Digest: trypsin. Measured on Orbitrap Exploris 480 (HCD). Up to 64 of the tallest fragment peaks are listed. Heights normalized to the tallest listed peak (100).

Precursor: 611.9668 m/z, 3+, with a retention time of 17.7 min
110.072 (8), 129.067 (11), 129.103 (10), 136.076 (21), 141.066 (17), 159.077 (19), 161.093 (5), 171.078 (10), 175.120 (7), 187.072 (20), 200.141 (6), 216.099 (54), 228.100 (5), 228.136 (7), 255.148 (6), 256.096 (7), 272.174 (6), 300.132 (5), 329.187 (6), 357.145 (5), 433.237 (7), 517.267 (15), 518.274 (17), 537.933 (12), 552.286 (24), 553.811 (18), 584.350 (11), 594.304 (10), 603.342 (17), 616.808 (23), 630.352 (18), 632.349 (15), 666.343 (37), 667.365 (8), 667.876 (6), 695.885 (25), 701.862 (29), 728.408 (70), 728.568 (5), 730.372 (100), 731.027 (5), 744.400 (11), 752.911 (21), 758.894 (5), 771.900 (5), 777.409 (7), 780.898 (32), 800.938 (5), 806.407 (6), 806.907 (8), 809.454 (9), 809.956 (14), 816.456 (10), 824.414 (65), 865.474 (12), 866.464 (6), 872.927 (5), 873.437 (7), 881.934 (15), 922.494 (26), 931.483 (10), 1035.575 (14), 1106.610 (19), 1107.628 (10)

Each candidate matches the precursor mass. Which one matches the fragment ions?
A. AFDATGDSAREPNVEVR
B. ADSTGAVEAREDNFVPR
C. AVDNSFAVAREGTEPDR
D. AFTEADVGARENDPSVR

Pick B, ADSTGAVEAREDNFVPR. For the b and y ions, the match counts are 2 for A, 12 for B, 2 for C and 2 for D.

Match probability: 0.99
Labelled peaks:
y13^2 730.372
y15^2 824.414
y11^2 666.343
y14^2 780.898
y12^2 701.862
y9^2 552.286
y10^2 616.808
b2 187.072
a2 159.077
y16^2 881.934
y5 632.349
int GA 129.067
b3-18 256.096
int GAV 228.136
y16-18^2 M+1 873.437
y1 175.120
y2 272.174
y2-17 255.148
b4-18 357.145
y16-18^2 872.927
Apparently also in the isolation window: TNLNGGAVALGHPIGASGAR, charge 3, m/z 611.67; its peaks: b2 216.099, y6 518.274, y8 728.408, y9 865.474, y10 922.494, y11 1035.575, y12 1106.610